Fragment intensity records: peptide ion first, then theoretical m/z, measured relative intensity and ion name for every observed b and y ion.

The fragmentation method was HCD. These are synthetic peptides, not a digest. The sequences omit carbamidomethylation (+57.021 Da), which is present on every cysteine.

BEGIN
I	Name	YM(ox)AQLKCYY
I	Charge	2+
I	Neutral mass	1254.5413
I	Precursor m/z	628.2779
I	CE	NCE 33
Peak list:
	{182.081, 56.0%} (y1)
	{311.106, 100.0%} (b2)
	{345.145, 31.1%} (y2)
	{376.194, 1.3%} (b6 2+)
	{382.143, 33.0%} (b3)
	{456.209, 10.9%} (b7 2+)
	{505.175, 25.4%} (y3)
	{510.202, 28.6%} (b4)
	{537.741, 1.5%} (b8 2+)
	{623.286, 24.1%} (b5)
	{633.270, 54.2%} (y4)
	{746.354, 32.6%} (y5)
	{751.381, 6.1%} (b6)
	{874.413, 7.4%} (y6)
	{911.411, 24.0%} (b7)
	{945.450, 37.5%} (y7)
	{1074.475, 4.5%} (b8)
	{1092.485, 6.1%} (y8)
END

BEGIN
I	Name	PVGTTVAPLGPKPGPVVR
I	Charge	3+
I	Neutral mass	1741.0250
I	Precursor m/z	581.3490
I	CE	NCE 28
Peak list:
	{175.119, 3.2%} (y1)
	{197.128, 22.0%} (b2)
	{254.150, 5.3%} (b3)
	{312.695, 0.8%} (y6 2+)
	{355.198, 4.2%} (b4)
	{425.269, 0.7%} (y8 2+)
	{453.780, 1.7%} (y9 2+)
	{456.245, 1.4%} (b5)
	{510.322, 0.8%} (y10 2+)
	{527.330, 0.5%} (y5)
	{555.314, 1.5%} (b6)
	{558.848, 14.5%} (y11 2+)
	{594.367, 12.9%} (y12 2+)
	{624.383, 7.8%} (y6)
	{626.351, 1.5%} (b7)
	{643.901, 11.6%} (y13 2+)
	{694.425, 18.9%} (y14 2+)
	{744.948, 8.1%} (y15 2+)
	{773.459, 100.0%} (y16 2+)
	{822.993, 19.5%} (y17 2+)
	{849.531, 2.4%} (y8)
	{906.552, 2.4%} (y9)
	{1116.689, 6.0%} (y11)
	{1187.726, 1.6%} (y12)
END

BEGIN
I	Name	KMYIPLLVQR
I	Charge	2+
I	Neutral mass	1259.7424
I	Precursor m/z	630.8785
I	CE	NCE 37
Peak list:
	{175.119, 9.6%} (y1)
	{260.143, 4.4%} (b2)
	{303.178, 2.5%} (y2)
	{363.237, 2.1%} (y6 2+)
	{402.246, 2.7%} (y3)
	{423.206, 7.9%} (b3)
	{515.330, 3.9%} (y4)
	{536.290, 4.8%} (b4)
	{628.414, 3.7%} (y5)
	{633.343, 0.2%} (b5)
	{725.467, 100.0%} (y6)
	{746.427, 0.3%} (b6)
	{838.551, 13.8%} (y7)
	{859.511, 0.2%} (b7)
	{1001.614, 31.2%} (y8)
	{1132.655, 16.4%} (y9)
END

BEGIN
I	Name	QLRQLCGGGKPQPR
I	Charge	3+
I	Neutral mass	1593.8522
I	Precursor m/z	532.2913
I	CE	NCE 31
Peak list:
	{175.119, 7.7%} (y1)
	{242.150, 2.4%} (b2)
	{249.145, 8.8%} (y4 2+)
	{263.658, 2.0%} (b4 2+)
	{272.172, 7.7%} (y2)
	{313.193, 1.8%} (y5 2+)
	{320.200, 2.3%} (b5 2+)
	{341.703, 2.5%} (y6 2+)
	{370.214, 5.9%} (y7 2+)
	{398.251, 2.0%} (b3)
	{398.725, 7.9%} (y8 2+)
	{400.230, 2.8%} (y3)
	{478.740, 8.6%} (y9 2+)
	{497.283, 100.0%} (y4)
	{535.282, 2.6%} (y10 2+)
	{549.795, 5.2%} (b10 2+)
	{598.322, 2.9%} (b11 2+)
	{639.394, 12.1%} (b5)
	{677.362, 8.7%} (y12 2+)
	{682.399, 6.5%} (y6)
	{733.904, 6.7%} (y13 2+)
	{739.421, 7.6%} (y7)
	{796.442, 21.0%} (y8)
	{799.424, 6.4%} (b6)
	{856.446, 3.8%} (b7)
	{913.467, 5.5%} (b8)
	{956.473, 4.0%} (y9)
	{970.489, 14.3%} (b9)
	{1098.584, 1.9%} (b10)
END